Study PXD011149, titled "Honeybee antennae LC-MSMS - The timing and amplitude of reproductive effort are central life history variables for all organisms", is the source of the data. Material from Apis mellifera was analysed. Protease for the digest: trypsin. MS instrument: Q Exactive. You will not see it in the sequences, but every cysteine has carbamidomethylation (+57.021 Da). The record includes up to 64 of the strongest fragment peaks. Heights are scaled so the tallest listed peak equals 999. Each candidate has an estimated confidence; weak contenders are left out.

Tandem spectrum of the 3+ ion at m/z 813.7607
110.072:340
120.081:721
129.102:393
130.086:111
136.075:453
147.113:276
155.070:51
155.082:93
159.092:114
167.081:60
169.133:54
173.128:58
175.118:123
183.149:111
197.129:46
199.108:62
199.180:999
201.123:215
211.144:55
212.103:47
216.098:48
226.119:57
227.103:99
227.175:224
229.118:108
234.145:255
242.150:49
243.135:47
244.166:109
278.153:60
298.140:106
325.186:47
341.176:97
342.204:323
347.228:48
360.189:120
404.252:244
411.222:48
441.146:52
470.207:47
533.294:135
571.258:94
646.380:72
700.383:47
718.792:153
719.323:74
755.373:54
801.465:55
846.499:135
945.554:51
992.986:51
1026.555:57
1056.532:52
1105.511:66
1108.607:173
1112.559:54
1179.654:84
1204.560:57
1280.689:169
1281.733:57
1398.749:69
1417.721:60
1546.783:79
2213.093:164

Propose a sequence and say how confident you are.
  LIDLSTSYEHTAYVSLLEGLSK (0.99)

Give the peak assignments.
H immonium 110.072 | y1-H2O 129.102 | y1-NH3 130.086 | Y immonium 136.075 | y1 147.113 | int(LS-CO) 173.128 | a2 199.180 | int(LS) 201.123 | b2 227.175 | int(ID) 229.118 | y2 234.145 | int(LE) 243.135 | b3 342.204 | y3 347.228 | y4 404.252 | y5 533.294 | y6 646.380 | y13-H2O++ 700.383 | y8 846.499 | y9 945.554 | y18++ 992.986 | y10 1108.607 | y11 1179.654 | y12 1280.689 | y14 1546.783 | y20 2213.093